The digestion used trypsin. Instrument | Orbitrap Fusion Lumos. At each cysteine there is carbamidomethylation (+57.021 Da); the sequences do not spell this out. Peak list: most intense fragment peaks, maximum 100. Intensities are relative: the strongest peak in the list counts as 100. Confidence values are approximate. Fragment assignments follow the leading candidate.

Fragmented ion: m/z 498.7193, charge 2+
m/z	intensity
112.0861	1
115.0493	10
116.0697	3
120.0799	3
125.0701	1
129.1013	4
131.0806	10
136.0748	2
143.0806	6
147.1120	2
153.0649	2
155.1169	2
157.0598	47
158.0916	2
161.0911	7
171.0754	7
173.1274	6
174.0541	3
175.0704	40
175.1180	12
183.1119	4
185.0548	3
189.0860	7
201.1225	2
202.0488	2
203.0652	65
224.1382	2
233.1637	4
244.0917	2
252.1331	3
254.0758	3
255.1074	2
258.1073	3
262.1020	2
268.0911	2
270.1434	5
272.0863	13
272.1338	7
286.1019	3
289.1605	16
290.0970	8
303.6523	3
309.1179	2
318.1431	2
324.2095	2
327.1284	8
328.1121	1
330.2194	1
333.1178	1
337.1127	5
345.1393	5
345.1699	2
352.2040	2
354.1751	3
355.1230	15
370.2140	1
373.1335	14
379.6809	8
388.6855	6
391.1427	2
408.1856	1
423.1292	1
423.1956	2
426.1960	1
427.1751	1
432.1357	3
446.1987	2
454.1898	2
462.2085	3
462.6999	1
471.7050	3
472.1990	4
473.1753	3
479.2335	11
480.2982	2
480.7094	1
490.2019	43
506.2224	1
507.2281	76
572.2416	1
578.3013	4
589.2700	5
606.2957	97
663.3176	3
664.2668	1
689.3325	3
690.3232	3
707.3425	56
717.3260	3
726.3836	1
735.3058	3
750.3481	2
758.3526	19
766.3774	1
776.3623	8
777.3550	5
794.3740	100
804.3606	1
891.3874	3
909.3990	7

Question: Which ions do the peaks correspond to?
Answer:
175.12 y1 +R
289.16 y2 +N
507.23 y3 +W[Dioxidation]
606.30 y4 +V
303.65 y4++
707.34 y5 +T
354.18 y5++
794.37 y6 +S
909.40 y7 +D
203.07 b2 +SD
290.10 b3 +S
391.14 b4 +T
158.09 y1-NH3
272.13 y2-NH3
589.27 y4-NH3
689.33 y5-H2O
690.32 y5-NH3
345.17 y5-H2O++
776.36 y6-H2O
777.36 y6-NH3
388.69 y6-H2O++
891.39 y7-H2O
446.20 y7-H2O++
185.05 b2-H2O
272.09 b3-H2O
373.13 b4-H2O
472.20 b5-H2O
175.07 a2
262.10 a3
490.20 precursor-NH3++
161.09 int ST-CO
171.08 int ST-H2O
173.13 int TV-CO
183.11 int TV-H2O
189.09 int ST
201.12 int TV
318.14 int VW[Dioxidation]
333.12 int W[Dioxidation]N
506.22 int STVW[Dioxidation]
112.09 R-NH3 immonium

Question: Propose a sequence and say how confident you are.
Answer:
  SDSTVW[Dioxidation]NR - 0.90